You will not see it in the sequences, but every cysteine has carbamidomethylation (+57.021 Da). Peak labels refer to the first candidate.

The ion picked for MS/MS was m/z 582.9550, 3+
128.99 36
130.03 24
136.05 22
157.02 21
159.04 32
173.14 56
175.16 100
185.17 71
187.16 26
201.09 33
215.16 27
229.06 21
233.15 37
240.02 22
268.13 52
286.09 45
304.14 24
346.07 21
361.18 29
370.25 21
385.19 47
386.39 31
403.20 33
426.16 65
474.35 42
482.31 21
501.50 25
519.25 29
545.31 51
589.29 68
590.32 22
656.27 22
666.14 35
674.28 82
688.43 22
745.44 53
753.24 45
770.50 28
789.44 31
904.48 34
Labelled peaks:
  175.16 y1 +R
  361.18 y3 +AD
  474.35 y4 +I
  545.31 y5 +A
  674.28 y6 +E
  745.44 y7 +A
  304.14 b3 +DST
  403.20 b4 +V
  157.02 y1-H2O
  656.27 y6-H2O
  286.09 b3-H2O
  385.19 b4-H2O
Assignment: DSTVIVDGGGTAEAIADR, high, 90%
Modified residues: none
Elemental formula: C71H119N21O30
Precursor error: -0.0 ppm
Share of listed intensity explained: 36%
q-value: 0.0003
Species: Mycolicibacterium smegmatis
Order not fixed by the main ion series: D1-T3, I5-T11, A16-D17

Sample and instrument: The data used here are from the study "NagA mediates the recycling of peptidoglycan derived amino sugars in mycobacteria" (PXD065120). Sample: Mycolicibacterium smegmatis. Recorded for this sample: material: whole cells; medium: Middlebrook 7H9; time: mid-exponential phase (OD600 0.8); genotype: nagA deletion mutant. The digesting enzyme was trypsin. Analysis was carried out on Orbitrap Fusion. The fragment scans are low resolution (about ±0.5 m/z).